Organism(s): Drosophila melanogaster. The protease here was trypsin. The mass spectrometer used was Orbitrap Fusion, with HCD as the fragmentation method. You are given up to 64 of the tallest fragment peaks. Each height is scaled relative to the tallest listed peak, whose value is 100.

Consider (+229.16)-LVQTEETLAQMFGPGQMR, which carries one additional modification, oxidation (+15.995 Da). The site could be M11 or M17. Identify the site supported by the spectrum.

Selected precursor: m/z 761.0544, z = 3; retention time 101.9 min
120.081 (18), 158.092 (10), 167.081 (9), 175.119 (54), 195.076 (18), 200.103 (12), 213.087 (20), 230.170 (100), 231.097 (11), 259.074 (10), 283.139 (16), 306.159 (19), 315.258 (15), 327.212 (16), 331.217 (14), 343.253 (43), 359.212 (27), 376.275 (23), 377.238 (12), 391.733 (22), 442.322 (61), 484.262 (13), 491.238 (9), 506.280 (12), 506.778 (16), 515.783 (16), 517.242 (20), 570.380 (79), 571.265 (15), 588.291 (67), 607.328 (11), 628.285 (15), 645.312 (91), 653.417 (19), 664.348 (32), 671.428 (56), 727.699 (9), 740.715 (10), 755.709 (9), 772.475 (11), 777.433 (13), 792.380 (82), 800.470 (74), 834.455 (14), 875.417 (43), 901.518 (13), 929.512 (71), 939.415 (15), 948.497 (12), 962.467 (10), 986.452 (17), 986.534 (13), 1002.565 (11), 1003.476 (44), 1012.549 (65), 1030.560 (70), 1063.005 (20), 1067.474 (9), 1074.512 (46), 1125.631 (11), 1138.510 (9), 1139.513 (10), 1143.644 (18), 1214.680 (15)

Site: M11. Peptide: (+229.16)-LVQTEETLAQM(+15.99)FGPGQMR. The observation of y(5) at 588.291, y(6) at 645.312 and y(7) at 792.380 is consistent with M11 and inconsistent with M17.

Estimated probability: 99%
Fragment ions:
- y(1), 175.119
- y(2), 306.159
- y(4), 491.238
- y(5), 588.291
- y(6), 645.312
- y(7), 792.380
- y(8), 939.415
- y(9), 1067.474
- y(10), 1138.510
- b(1), 343.253
- b(2), 442.322
- b(3), 570.380
- b(4), 671.428
- b(5), 800.470
- b(6), 929.512
- b(7), 1030.560
- b(8), 1143.644
- b(9), 1214.680
- y(1)-NH3, 158.092
- y(5)-NH3, 571.265
- y(6)-NH3, 628.285
- y(8)-CH4SO, 875.417
- y(9)-CH4SO, 1003.476
- y(10)-CH4SO, 1074.512
- b(4)-H2O, 653.417
- b(7)-H2O, 1012.549
- b(8)-H2O, 1125.631
- a(1), 315.258
- a(5), 772.475
- a(6), 901.518
- a(7), 1002.565
- internal-AQ, 200.103
- internal-TE-H2O, 213.087
- internal-TE, 231.097
- internal-PGQ, 283.139
- immonium F, 120.081
- tag ion, 230.170
- y(10) M+1, 1139.513